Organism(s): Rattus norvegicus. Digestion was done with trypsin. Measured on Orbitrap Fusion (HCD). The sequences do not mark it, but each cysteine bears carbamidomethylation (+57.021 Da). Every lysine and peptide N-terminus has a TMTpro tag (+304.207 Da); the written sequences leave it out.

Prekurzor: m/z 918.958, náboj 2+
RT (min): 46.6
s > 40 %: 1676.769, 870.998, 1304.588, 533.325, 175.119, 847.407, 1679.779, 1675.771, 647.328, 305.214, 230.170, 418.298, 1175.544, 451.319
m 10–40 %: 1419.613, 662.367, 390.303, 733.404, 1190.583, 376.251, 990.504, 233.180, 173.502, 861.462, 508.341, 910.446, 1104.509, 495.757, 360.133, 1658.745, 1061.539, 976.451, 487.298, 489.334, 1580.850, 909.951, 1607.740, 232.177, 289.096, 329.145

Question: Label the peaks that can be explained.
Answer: 175.119 -> y1 +R, 487.298 -> y4 +QAL, 647.328 -> y5 +C, 847.407 -> y7 +AE, 976.451 -> y8 +E, 1104.509 -> y9 +Q, 1175.544 -> y10 +A, 1304.588 -> y11 +E, 1419.613 -> y12 +D, 418.298 -> b1 +L, 533.325 -> b2 +D, 662.367 -> b3 +E, 733.404 -> b4 +A, 861.462 -> b5 +Q, 990.504 -> b6 +E, 1061.539 -> b7 +A, 1190.583 -> b8 +E, 390.303 -> a1, 909.951 -> precursor-18^2, 910.446 -> precursor-17^2, 289.096 -> internal-CQ, 329.145 -> internal-EAQ, 360.133 -> internal-CQA, 305.214 -> cleaved tag

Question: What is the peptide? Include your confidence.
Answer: LDEAQEAECQALR
Estimated confidence: 99%

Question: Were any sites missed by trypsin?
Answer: No missed sites.

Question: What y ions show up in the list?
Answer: y1, y4, y5, y7, y8, y9, y10, y11 and y12.

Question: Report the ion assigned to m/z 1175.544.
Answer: Peak m/z 1175.544 -> y10: the last 10 residues (AQEAECQALR), charge 1+.